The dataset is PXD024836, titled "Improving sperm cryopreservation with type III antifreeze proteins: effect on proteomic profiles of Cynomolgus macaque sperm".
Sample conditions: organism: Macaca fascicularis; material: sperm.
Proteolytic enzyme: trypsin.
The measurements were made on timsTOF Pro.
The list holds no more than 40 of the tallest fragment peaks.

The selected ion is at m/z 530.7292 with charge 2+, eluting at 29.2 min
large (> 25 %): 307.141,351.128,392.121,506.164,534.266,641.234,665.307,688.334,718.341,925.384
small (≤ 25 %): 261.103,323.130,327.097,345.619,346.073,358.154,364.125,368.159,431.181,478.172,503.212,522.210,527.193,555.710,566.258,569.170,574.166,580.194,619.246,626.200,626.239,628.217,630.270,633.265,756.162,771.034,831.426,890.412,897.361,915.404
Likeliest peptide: YS(-18.01)YMNIC(+57.02)K (70%)
What each peak is:
ion	m/z
y(2)	307.14
y(4)	534.27
y(5)	665.31
b(4)	527.19
b(5)	641.23
a(3)	368.16
precursor-NH3 2+	522.21
int. S(-18.01)YMN	478.17